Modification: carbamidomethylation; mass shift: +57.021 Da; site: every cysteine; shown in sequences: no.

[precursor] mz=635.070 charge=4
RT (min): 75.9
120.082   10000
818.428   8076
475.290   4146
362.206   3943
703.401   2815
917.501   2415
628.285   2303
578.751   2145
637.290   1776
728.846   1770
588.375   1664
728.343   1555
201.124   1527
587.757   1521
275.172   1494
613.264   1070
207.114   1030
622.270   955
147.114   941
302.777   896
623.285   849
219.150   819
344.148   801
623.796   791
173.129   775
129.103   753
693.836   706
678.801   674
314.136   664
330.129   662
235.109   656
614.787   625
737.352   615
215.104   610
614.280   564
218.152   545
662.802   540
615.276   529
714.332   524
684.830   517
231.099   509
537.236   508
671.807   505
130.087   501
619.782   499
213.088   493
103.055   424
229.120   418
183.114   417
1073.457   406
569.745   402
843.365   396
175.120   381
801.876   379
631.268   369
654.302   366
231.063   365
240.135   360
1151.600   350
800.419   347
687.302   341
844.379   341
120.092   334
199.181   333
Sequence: M[Oxidation]DHSKVETETVLSFVDDIISGAK (confident)
Mods: oxidation on M1 | Molecular formula: C109H177N27O40S | Bonds covered: 16 of 22 | Observed mass: 2536.251 Da
Annotated peaks: {"120.082": "imm. F", "818.428": "y8", "475.290": "y5", "362.206": "y4", "703.401": "y7", "917.501": "y9", "628.285": "b11-H2O++", "578.751": "b10-H2O++", "637.290": "b11++", "728.846": "b13-NH3++", "588.375": "y6", "728.343": "b13-H2O++", "201.124": "y2-NH3", "587.757": "b10++", "275.172": "y3", "207.114": "SF-CO internal", "147.114": "y1", "344.148": "DDI internal", "129.103": "y1-H2O", "693.836": "b12++", "330.129": "VDD internal", "235.109": "SF internal", "737.352": "b13++", "215.104": "VD internal", "218.152": "y2", "714.332": "b6", "684.830": "b12-H2O++", "231.099": "ET internal", "537.236": "b9++", "130.087": "y1-NH3", "213.088": "ET-H2O internal", "229.120": "VE internal", "1073.457": "b9", "843.365": "b7", "801.876": "b14-H2O++", "231.063": "DD internal", "1151.600": "y11", "800.419": "y8-H2O"}

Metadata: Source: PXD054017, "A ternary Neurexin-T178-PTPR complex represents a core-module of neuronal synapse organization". The study's record names Mus musculus and Rattus norvegicus. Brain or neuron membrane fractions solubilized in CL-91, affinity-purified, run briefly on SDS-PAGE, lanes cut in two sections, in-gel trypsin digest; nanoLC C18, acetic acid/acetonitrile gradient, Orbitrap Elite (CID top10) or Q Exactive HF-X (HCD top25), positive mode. Digestion enzyme: trypsin. The experiment used HCD for fragmentation.